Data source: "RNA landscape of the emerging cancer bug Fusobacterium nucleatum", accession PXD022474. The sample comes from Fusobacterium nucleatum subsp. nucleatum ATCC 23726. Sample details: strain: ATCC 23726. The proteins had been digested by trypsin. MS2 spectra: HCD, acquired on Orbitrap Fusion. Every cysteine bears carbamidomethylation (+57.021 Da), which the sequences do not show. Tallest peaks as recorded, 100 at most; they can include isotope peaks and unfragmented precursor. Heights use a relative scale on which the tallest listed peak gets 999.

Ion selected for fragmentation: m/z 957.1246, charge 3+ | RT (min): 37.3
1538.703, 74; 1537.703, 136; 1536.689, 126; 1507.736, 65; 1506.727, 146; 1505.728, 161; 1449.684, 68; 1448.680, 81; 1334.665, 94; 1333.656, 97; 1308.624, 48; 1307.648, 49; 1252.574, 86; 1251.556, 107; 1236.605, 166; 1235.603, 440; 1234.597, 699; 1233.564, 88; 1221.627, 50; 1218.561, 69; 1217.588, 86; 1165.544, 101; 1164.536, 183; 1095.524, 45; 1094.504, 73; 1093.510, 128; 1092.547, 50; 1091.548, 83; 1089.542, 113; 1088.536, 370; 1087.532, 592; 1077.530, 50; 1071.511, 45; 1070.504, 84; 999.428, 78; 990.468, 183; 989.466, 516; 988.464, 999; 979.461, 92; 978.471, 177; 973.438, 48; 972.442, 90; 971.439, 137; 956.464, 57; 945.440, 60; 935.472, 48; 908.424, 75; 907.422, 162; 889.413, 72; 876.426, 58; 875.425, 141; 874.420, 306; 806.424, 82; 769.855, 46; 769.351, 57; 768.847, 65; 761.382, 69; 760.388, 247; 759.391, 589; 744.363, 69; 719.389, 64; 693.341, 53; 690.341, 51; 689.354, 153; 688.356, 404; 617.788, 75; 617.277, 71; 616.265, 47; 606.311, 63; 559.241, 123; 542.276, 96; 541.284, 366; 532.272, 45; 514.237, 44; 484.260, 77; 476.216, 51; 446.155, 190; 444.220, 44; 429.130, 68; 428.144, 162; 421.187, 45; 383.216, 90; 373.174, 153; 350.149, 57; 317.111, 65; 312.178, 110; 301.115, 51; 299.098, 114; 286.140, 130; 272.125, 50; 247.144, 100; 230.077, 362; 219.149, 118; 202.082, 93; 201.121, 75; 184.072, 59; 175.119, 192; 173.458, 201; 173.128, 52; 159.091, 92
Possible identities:
- NDSELGKYWASLGDVFVNDAFGTAHR 99%
PTMs: none
Molecular formula: C128H185N35O41
Calculated mass: 2868.3467 Da
Cleavages seen: 24 of 25
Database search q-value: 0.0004
Protein match: Phosphoglycerate kinase (pgk, Q8RFN7)
Residues: 130-155
Organism: Fusobacterium nucleatum
Annotation:
| m/z | ion |
|---|---|
| 159.091 | imm(W) |
| 175.119 | y1+ |
| 202.082 | a2+ |
| 219.149 | internal VF-CO |
| 230.077 | b2+ |
| 247.144 | internal VF |
| 272.125 | internal GDV |
| 286.140 | internal LGD |
| 299.098 | b3-H2O+ |
| 301.115 | internal NDA |
| 312.178 | y2+ |
| 317.111 | b3+ |
| 350.149 | internal YW |
| 373.174 | internal SLGD |
| 383.216 | y3+ |
| 421.187 | internal YWA |
| 428.144 | b4-H2O+ |
| 429.130 | b4-NH3+ |
| 446.155 | b4+ |
| 476.216 | internal FVND |
| 484.260 | y4+ |
| 541.284 | y5+ |
| 559.241 | b5+ |
| 616.265 | b6+ |
| 617.277 | b11-H2O++ |
| 688.356 | y6+ |
| 689.354 | y6+ isotope |
| 744.363 | b7+ |
| 759.391 | y7+ |
| 760.388 | y7+ isotope |
| 768.847 | b14++ |
| 769.351 | b14++ isotope |
| 769.855 | b14++ 2nd isotope |
| 874.420 | y8+ |
| 875.425 | y8+ isotope |
| 876.426 | y8+ 2nd isotope |
| 889.413 | b8-H2O+ |
| 907.422 | b8+ |
| 908.424 | b8+ isotope |
| 971.439 | y9-NH3+ |
| 972.442 | y9-NH3+ isotope |
| 973.438 | y9-NH3+ 2nd isotope |
| 988.464 | y9+ |
| 989.466 | y9+ isotope |
| 990.468 | y9+ 2nd isotope |
| 1070.504 | y10-NH3+ |
| 1071.511 | y10-NH3+ isotope |
| 1087.532 | y10+ |
| 1088.536 | y10+ isotope |
| 1089.542 | y10+ 2nd isotope |
| 1093.510 | b9+ |
| 1094.504 | b9+ isotope |
| 1164.536 | b10+ |
| 1165.544 | b10+ isotope |
| 1217.588 | y11-NH3+ |
| 1233.564 | b11-H2O+ |
| 1234.597 | y11+ |
| 1235.603 | y11+ isotope |
| 1236.605 | y11+ 2nd isotope |
| 1251.556 | b11+ |
| 1333.656 | y12+ |
| 1334.665 | y12+ isotope |
| 1448.680 | y13+ |
| 1449.684 | y13+ isotope |
| 1505.728 | y14+ |
| 1506.727 | y14+ isotope |
| 1507.736 | y14+ 2nd isotope |
| 1536.689 | b14+ |
| 1537.703 | b14+ isotope |
| 1538.703 | b14+ 2nd isotope |